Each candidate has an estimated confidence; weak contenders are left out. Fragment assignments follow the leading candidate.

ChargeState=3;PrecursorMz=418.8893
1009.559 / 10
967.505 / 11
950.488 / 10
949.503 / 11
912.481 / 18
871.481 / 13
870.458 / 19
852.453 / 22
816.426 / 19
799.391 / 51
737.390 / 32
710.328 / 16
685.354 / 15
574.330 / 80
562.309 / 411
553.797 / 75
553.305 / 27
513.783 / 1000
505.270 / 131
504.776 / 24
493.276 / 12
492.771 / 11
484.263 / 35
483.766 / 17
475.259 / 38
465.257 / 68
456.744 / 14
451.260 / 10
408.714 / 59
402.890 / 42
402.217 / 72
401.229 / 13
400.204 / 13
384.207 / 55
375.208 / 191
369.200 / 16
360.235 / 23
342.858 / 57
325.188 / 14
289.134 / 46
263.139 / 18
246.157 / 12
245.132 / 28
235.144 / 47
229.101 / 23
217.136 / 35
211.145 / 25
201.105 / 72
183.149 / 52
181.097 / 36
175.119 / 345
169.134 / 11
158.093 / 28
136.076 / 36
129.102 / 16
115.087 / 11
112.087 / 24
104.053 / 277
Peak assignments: 104.053 = immonium M, 112.087 = immonium R-NH3, 136.076 = immonium Y, 158.093 = y1-NH3, 175.119 = y1, 183.149 = internal-PL-CO, 201.105 = a2, 211.145 = internal-PL, 229.101 = b2, 325.188 = internal-PLN, 342.858 = y8+++, 375.208 = y9+++, 400.204 = y6-NH3++, 408.714 = y6++, 456.744 = y7-NH3++, 465.257 = y7++, 493.276 = internal-PPLNA, 505.270 = y8-NH3++, 513.783 = y8++, 553.797 = y9-NH3++, 562.309 = y9++, 685.354 = y5-NH3, 799.391 = y6-NH3, 816.426 = y6, 912.481 = y7-NH3
Putative peptide: MPPLNAYHRR [99%]
Modified residues: none; Chemical formula: C55H87N19O13S; Explained intensity: 78%; Bonds covered: 5 of 9; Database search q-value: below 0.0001; Species: Akkermansia muciniphila; Order not shown by the fragments: N5-R9

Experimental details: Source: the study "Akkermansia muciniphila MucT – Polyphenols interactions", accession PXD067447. Source organism: Akkermansia muciniphila ATCC BAA-835. The protein sample was treated with trypsin for digestion. Measured on Orbitrap Exploris 480 (HCD).